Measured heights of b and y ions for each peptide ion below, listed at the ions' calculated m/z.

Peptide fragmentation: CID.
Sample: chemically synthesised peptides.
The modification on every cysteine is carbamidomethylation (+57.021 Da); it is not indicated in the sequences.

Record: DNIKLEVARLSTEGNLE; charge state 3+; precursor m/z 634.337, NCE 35
230.077	1	b2
236.132	1	b4++
261.145	7	y2
343.161	1	b3
357.195	2	b6++
375.187	1	y3
406.729	1	b7++
432.209	3	y4
442.248	1	b8++
471.256	1	b4
509.762	1	y9++
520.298	5	b9++
545.280	2	y10++
561.251	7	y5
576.840	7	b10++
584.340	2	b5
594.815	2	y11++
620.356	9	b11++
659.336	1	y12++
662.299	7	y6
670.880	7	b12++
713.383	1	b6
715.878	2	y13++
735.402	43	b13++
749.331	3	y7
763.912	7	b14++
779.925	1	y14++
812.451	10	b7
820.934	62	b15++
836.467	3	y15++
862.415	2	y8
877.476	100	b16++
883.488	1	b8
893.489	1	y16++
1018.516	1	y9
1039.589	1	b9
1089.553	1	y10
1152.674	1	b10
1188.622	1	y11
1239.706	1	b11
1340.753	1	b12
1469.796	1	b13
1526.817	1	b14

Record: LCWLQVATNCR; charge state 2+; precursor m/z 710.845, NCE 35
274.122	16	b2
311.142	1	y5++
335.150	17	y2
424.706	1	y7++
449.193	30	y3
460.201	26	b3
481.248	1	y8++
550.240	62	y4
573.285	24	b4
574.287	16	y9++
621.277	100	y5
654.303	9	y10++
720.346	48	y6
800.412	52	b6
848.404	61	y7
871.449	40	b7
961.488	29	y8
972.497	13	b8
1086.540	10	b9
1147.568	54	y9
1246.571	4	b10
1307.598	1	y10

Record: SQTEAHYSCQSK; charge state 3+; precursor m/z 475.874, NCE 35
147.113	1	y1
216.098	11	b2
234.145	1	y2
305.137	1	y5++
317.146	1	b3
327.646	1	b6++
362.203	1	y3
386.668	2	y6++
409.177	1	b7++
446.188	1	b4
452.693	2	b8++
455.198	8	y7++
490.716	9	y8++
517.225	1	b5
522.234	1	y4
555.238	8	y9++
596.738	7	b10++
605.761	100	y10++
609.266	1	y5
654.284	1	b6
669.791	1	y11++
772.329	2	y6
904.380	1	b8
909.388	1	y7
980.425	1	y8
1064.410	1	b9

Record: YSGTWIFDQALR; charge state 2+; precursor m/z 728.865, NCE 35
251.103	4	b2
288.203	7	y2
308.124	1	b3
359.240	7	y3
375.201	1	y6++
409.172	7	b4
487.299	18	y4
524.782	3	y8++
575.306	1	y9++
595.251	17	b5
602.326	29	y5
603.817	10	y10++
647.333	5	y11++
708.335	24	b6
749.394	100	y6
855.404	5	b7
862.478	68	y7
970.430	8	b8
1048.557	44	y8
1098.489	2	b9
1149.605	5	y9
1169.526	4	b10
1206.627	12	y10
1282.610	6	b11
1293.659	2	y11

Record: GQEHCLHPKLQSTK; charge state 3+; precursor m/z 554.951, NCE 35
168.100	1	y3++
186.087	11	b2
232.129	1	y4++
248.160	2	y2
315.130	6	b3
335.193	6	y3
352.719	9	y6++
401.245	90	y7++
431.685	36	b7++
452.189	7	b4
463.251	5	y4
469.775	8	y8++
480.211	3	b8++
526.317	12	y9++
576.335	23	y5
600.801	3	b10++
606.332	39	y10++
612.219	5	b5
664.830	6	b11++
674.861	100	y11++
704.430	10	y6
708.346	8	b12++
725.304	10	b6
739.383	53	y12++
758.870	31	b13++
801.483	55	y7
803.412	3	y13++
862.362	51	b7
938.542	5	y8
959.415	1	b8
1051.626	2	y9
1087.510	1	b9
1200.594	1	b10
1211.656	1	y10
1328.653	1	b11

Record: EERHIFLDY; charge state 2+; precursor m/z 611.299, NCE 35
182.081	2	y1
259.092	1	b2
297.108	14	y2
333.172	2	b5++
406.706	21	b6++
410.192	5	y3
415.194	2	b3
463.248	24	b7++
482.256	3	y7++
520.762	100	b8++
546.777	4	y8++
552.253	6	b4
557.261	10	y4
665.337	30	b5
670.345	1	y5
807.404	2	y6
812.405	24	b6
925.489	15	b7
963.505	2	y7
1040.516	2	b8
1092.547	1	y8

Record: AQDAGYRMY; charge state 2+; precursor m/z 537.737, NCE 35
182.081	10	y1
200.103	28	b2
313.122	9	y2
315.130	24	b3
345.157	1	y5++
380.676	1	y6++
381.680	4	b7++
386.167	16	b4
443.188	5	b5
447.200	9	b8++
469.223	23	y3
502.219	8	y8++
606.252	8	b6
632.286	17	y4
689.308	57	y5
760.345	31	y6
762.353	17	b7
875.372	100	y7
893.393	17	b8
1003.430	1	y8